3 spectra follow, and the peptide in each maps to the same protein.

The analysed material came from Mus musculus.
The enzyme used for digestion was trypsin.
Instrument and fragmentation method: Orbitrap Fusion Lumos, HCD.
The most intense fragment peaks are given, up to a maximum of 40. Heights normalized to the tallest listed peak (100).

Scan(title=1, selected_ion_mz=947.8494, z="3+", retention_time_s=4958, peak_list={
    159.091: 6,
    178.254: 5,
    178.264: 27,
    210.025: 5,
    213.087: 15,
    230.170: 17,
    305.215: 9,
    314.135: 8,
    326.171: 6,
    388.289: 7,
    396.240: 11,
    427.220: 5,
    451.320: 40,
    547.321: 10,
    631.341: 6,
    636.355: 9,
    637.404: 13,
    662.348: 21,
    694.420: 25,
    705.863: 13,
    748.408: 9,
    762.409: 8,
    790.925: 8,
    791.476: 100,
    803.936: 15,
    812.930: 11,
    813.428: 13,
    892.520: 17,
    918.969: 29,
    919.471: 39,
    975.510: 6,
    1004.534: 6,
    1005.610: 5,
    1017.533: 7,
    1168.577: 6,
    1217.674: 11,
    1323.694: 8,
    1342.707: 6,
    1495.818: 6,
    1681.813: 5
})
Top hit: DDFRK(tmtpro)ELDSITPDITPGWK(tmtpro)
Estimated confidence: very strong
Also possible: nothing close
Matched peaks: imm W 159.091 | internal-PD 213.087 | cleaved tag 305.215 | internal-TPD 314.135 | internal-PDI 326.171 | y4++ 396.240 | internal-ITPD 427.220 | y1 451.320 | y2 637.404 | b8++ 662.348 | y3 694.420 | b9++ 705.863 | b10++ 762.409 | y4 791.476 | b11++ 812.930 | b11++ isotope 813.428 | y5 892.520 | b13++ 918.969 | b13++ isotope 919.471 | b14++ 975.510 | y6 1005.610 | b15-NH3++ 1017.533 | y8 1217.674 | b8 1323.694

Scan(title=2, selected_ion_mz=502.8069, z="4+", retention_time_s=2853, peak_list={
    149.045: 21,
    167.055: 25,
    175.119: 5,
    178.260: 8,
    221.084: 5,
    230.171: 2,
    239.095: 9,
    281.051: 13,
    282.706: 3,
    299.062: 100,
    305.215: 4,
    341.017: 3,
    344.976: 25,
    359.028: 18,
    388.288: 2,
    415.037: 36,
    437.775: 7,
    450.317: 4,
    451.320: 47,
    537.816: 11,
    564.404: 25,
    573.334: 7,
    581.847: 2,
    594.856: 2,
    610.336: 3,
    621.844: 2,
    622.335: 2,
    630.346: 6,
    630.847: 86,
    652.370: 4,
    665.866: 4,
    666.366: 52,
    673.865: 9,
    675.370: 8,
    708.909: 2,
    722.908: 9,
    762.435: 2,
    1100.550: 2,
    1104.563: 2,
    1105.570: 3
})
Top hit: RK(tmtpro)AVDEAADALLK(tmtpro)
Estimated confidence: very strong
Also possible: nothing close
Matched peaks: y2++ 282.706 | cleaved tag 305.215 | b5++ 437.775 | y1 451.320 | b7++ 537.816 | y2 564.404 | b8++ 573.334 | b9-H2O++ 621.844 | b9-NH3++ 622.335 | b9++ 630.847 | b10++ 666.366 | b11++ 722.908

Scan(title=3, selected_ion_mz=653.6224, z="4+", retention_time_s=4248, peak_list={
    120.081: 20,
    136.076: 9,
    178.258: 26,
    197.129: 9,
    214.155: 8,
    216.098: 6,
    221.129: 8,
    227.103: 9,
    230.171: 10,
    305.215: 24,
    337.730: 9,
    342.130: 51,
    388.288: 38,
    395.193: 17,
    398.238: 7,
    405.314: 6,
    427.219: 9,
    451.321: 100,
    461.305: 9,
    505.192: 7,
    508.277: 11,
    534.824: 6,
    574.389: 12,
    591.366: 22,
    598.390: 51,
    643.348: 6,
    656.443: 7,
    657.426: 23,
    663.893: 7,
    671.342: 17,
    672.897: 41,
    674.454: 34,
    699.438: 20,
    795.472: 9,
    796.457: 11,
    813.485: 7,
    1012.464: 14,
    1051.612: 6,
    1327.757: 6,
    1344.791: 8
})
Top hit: QLK(tmtpro)PPAELYPEDINTFK(tmtpro)
Estimated confidence: very strong
Also possible: nothing close
Matched peaks: imm F 120.081 | imm Y 136.076 | a2 214.155 | internal-NT 216.098 | internal-PE 227.103 | cleaved tag 305.215 | b3++ 337.730 | internal-PED 342.130 | internal-PPAE 395.193 | y4-H2O++ 398.238 | y1 451.321 | internal-YPED 505.192 | internal-PPAEL 508.277 | b7++ 534.824 | b8++ 591.366 | y2 598.390 | b3-H2O 656.443 | b3-NH3 657.426 | b9-H2O++ 663.893 | internal-PPAELY 671.342 | b9++ 672.897 | b3 674.454 | y3 699.438 | y4-H2O 795.472 | y4-NH3 796.457 | y4 813.485 | b7-NH3 1051.612 | b9-NH3 1327.757 | b9 1344.791

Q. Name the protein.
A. MICOS complex subunit Mic60 (Immt, Q8CAQ8).

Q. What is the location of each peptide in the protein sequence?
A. RKAVDEAADALLK (284-296), DDFRKELDSITPDITPGWK (366-384), QLKPPAELYPEDINTFK (672-688).

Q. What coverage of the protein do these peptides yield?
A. The protein has 757 residues and they cover 49 of them (6%).